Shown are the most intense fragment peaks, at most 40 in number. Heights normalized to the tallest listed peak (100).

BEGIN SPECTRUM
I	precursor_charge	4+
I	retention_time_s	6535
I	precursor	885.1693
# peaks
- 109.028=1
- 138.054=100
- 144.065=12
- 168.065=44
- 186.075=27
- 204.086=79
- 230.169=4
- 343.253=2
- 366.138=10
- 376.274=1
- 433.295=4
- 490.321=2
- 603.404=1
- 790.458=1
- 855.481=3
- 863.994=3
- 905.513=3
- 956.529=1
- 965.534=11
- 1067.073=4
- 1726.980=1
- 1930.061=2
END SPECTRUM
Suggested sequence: (tmt)-LFLGNYSGNVGK(tmt), glycosylated (about 1810 Da of glycan, composition uncertain), taking the precursor as the M+1 isotope peak, 90%
Labelled peaks: [(138.05, "HexNAc fragment"), (144.07, "HexNAc fragment"), (168.07, "HexNAc-2H2O"), (186.08, "HexNAc-H2O"), (204.09, "HexNAc"), (230.17, "whole tag"), (343.25, "b1"), (366.14, "HexHexNAc"), (376.27, "y1"), (433.30, "y2"), (490.32, "b2"), (603.40, "b3"), (790.46, "y6"), (863.99, "Y0^2"), (965.53, "Y1^2"), (1067.07, "Y2^2"), (1726.98, "Y0"), (1930.06, "Y1")]

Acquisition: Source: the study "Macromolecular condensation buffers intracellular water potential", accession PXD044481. Species: Mus musculus. Recorded for this sample: material: primary lung fibroblasts; tmt channels: control, hypoosmotic, hyperosmotic, low temperature, high temperature (duplicates) mixed in one run. Proteins were proteolysed with trypsin. The instrument in this experiment was Q Exactive; ions were fragmented by HCD.